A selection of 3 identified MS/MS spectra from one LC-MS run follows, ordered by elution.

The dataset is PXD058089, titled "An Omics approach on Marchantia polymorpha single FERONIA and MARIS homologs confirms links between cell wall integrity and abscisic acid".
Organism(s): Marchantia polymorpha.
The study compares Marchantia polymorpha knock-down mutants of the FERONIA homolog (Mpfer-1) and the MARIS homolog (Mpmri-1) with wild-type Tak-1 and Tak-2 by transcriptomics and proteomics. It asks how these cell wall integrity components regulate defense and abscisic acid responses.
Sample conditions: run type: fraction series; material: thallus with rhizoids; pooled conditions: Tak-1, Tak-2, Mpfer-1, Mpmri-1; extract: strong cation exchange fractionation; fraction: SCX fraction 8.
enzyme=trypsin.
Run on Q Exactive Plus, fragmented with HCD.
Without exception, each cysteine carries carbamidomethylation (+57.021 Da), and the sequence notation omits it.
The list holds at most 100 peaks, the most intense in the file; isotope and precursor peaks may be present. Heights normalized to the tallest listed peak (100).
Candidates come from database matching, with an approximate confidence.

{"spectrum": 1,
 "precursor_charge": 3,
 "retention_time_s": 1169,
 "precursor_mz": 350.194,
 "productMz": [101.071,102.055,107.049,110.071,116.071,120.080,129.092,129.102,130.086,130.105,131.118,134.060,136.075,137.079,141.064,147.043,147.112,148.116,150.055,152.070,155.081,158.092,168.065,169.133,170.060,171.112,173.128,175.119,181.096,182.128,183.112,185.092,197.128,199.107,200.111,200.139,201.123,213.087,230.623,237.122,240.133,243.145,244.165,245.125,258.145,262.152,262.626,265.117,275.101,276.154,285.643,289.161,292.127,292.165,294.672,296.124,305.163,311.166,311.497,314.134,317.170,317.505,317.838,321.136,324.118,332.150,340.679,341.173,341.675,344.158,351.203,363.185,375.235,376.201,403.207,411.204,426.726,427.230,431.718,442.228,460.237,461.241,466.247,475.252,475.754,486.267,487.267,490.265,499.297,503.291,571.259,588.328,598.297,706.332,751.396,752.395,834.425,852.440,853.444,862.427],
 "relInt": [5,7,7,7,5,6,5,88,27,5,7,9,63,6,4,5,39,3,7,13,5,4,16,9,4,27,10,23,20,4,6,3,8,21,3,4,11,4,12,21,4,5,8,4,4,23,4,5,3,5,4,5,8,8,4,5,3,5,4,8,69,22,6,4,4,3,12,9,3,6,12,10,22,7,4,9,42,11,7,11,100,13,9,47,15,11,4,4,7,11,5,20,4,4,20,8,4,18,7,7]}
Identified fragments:
| m/z | ion |
|---|---|
| 147.112 | y1 +K |
| 276.154 | y2 +E |
| 363.185 | y3 +S |
| 460.237 | y4 +P |
| 230.623 | y4 2+ |
| 588.328 | y5 +K |
| 294.672 | y5 2+ |
| 751.396 | y6 +Y |
| 376.201 | y6 2+ |
| 852.440 | y7 +T |
| 426.726 | y7 2+ |
| 475.252 | y8 2+ +P |
| 317.170 | y8 3+ |
| 197.128 | b2 +VP |
| 129.102 | y1-H2O |
| 130.086 | y1-NH3 |
| 258.145 | y2-H2O |
| 442.228 | y4-H2O |
| 834.425 | y7-H2O |
| 466.247 | y8-H2O 2+ |
| 169.133 | a2 |
| 296.124 | PSE-H2O internal |
| 314.134 | PSE internal |
| 490.265 | PTYK internal |
| 102.055 | imm(E) |
| 136.075 | imm(Y) |
| 130.105 | y1-H2O 13C |
| 137.079 | imm(Y) 13C |
| 148.116 | y1 13C |
| 317.505 | y8 3+ 13C |
| 317.838 | y8 3+ 13C2 |
| 427.230 | y7 2+ 13C |
| 461.241 | y4 13C |
| 475.754 | y8 2+ 13C |
| 752.395 | y6 13C |
| 853.444 | y7 13C |
Best match: VPTYKPSEK - very high, 99%
Modified residues: none
Calculated monoisotopic mass: 1047.5601 Da
Cleavages seen: 8 of 8
Residues the ladder does not order: none

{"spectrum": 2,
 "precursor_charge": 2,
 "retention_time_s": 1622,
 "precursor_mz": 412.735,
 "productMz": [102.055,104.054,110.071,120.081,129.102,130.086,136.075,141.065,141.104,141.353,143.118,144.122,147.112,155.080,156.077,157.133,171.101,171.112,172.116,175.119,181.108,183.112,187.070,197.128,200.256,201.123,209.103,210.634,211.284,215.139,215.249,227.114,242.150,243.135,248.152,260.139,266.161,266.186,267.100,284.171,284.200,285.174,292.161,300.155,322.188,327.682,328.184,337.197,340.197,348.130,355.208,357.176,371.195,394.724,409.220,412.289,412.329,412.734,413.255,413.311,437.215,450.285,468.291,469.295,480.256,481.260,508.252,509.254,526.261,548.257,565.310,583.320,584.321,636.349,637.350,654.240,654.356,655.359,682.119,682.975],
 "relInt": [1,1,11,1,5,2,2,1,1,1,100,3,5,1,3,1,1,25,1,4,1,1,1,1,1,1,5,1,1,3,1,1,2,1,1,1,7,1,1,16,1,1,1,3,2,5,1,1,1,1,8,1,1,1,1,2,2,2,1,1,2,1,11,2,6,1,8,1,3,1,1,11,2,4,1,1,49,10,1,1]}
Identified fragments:
| m/z | ion |
|---|---|
| 147.112 | y1 +K |
| 284.171 | y2 +H |
| 355.208 | y3 +A |
| 468.291 | y4 +I |
| 583.320 | y5 +D |
| 292.161 | y5 2+ |
| 654.356 | y6 +A |
| 327.682 | y6 2+ |
| 171.112 | b2 +GI |
| 242.150 | b3 +A |
| 357.176 | b4 +D |
| 129.102 | y1-H2O |
| 130.086 | y1-NH3 |
| 266.161 | y2-H2O |
| 337.197 | y3-H2O |
| 450.285 | y4-H2O |
| 565.310 | y5-H2O |
| 636.349 | y6-H2O |
| 143.118 | a2 |
| 412.734 | prec 2+ |
| 181.108 | AH-CO internal |
| 187.070 | AD internal |
| 209.103 | AH internal |
| 300.155 | IAD internal |
| 322.188 | IAH internal |
| 371.195 | ADIA internal |
| 437.215 | DIAH internal |
| 110.071 | imm(H) |
| 144.122 | a2 13C |
| 172.116 | b2 13C |
| 285.174 | y2 13C |
| 328.184 | y6 2+ 13C |
| 469.295 | y4 13C |
| 584.321 | y5 13C |
| 637.350 | y6-H2O 13C |
| 655.359 | y6 13C |
Best match: GIADIAHK - very high, 99%
Modified residues: none
Calculated monoisotopic mass: 823.4552 Da
Cleavages seen: 6 of 7
Residues the ladder does not order: G1-I2

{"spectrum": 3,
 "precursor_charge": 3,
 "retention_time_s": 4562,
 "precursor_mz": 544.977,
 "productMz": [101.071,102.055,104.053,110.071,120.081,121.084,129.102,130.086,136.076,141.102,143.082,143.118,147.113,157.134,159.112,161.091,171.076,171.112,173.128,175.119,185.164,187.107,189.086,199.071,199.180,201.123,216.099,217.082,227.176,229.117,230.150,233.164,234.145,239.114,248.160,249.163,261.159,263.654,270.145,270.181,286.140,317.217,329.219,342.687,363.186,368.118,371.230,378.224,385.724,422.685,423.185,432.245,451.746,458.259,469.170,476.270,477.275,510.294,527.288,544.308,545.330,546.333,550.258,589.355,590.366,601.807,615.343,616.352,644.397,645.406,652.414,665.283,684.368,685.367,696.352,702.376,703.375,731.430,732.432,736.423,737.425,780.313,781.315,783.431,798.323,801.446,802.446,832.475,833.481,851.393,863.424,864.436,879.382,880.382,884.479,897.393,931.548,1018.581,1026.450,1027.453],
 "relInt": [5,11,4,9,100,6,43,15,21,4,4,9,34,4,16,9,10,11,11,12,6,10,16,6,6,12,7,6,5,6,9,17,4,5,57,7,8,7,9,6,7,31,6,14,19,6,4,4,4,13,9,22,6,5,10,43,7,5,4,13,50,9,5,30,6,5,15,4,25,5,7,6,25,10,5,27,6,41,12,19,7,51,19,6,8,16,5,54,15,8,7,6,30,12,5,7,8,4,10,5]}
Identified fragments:
| m/z | ion |
|---|---|
| 147.113 | y1 +K |
| 317.217 | y3 +GL |
| 159.112 | y3 2+ |
| 432.245 | y4 +D |
| 644.397 | y6 +VI |
| 731.430 | y7 +S |
| 832.475 | y8 +T |
| 931.548 | y9 +V |
| 1018.581 | y10 +S |
| 329.219 | b3 +KSI |
| 615.343 | b6 +SQA |
| 702.376 | b7 +S |
| 801.446 | b8 +V |
| 451.746 | b9 2+ +T |
| 129.102 | y1-H2O |
| 130.086 | y1-NH3 |
| 527.288 | b5-NH3 |
| 263.654 | b5-H2O 2+ |
| 684.368 | b7-H2O |
| 342.687 | b7-H2O 2+ |
| 783.431 | b8-H2O |
| 884.479 | b9-H2O |
| 286.140 | IDG internal |
| 101.071 | imm(Q) |
| 616.352 | b6 13C |
| 645.406 | y6 13C |
| 685.367 | b7-H2O 13C |
| 703.375 | b7 13C |
| 732.432 | y7 13C |
| 802.446 | b8 13C |
| 833.481 | y8 13C |
Best match: KSISQASVTSVIDGLK - very high, 99%
Modified residues: none
Calculated monoisotopic mass: 1631.9094 Da
Cleavages seen: 9 of 15
Residues the ladder does not order: K1-I3, S4-A6, V11-I12, G14-L15